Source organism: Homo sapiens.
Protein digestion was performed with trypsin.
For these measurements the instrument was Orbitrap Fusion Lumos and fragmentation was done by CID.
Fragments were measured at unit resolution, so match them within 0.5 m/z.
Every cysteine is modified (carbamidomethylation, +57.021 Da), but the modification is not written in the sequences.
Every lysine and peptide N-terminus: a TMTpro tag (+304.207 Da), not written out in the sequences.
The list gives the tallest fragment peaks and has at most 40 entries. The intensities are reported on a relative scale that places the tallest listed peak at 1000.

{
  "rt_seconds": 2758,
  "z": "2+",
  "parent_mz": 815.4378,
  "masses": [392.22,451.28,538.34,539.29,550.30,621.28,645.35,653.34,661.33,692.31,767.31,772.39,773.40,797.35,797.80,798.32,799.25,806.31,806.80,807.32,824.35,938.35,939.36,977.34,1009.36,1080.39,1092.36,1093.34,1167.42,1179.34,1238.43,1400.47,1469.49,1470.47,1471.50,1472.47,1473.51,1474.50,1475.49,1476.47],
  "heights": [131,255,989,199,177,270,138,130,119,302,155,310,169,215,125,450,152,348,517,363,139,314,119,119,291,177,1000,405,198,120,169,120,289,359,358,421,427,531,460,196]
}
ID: SASAANGNDSK (very strong)
PTMs: only the fixed ones
Molecular formula: C54[13C]14H114N16[15N]4O25
Calculated mass: 1628.8615 Da
Mass error: -0.3 ppm
Cleavages seen: 10 of 10
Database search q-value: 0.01
From protein: Polypyrimidine tract-binding protein 1 (PTBP1, P26599)
Position in protein: 35-45
Precursor neutral mass: 1628.861 Da
Peptide ends: one end was not made by the enzyme
Stretches of unproven order: none
Peak annotations: [(451.28, "y1"), (538.34, "y2"), (653.34, "y3"), (767.31, "y4"), (824.35, "y5"), (938.35, "y6"), (1009.36, "y7"), (1080.39, "y8"), (1167.42, "y9"), (1238.43, "y10"), (392.22, "b1"), (550.30, "b3"), (621.28, "b4"), (692.31, "b5"), (977.34, "b8"), (1092.36, "b9"), (1179.34, "b10"), (806.80, "p-H2O++"), (539.29, "y2 13C"), (939.36, "y6 13C"), (1093.34, "b9 13C")]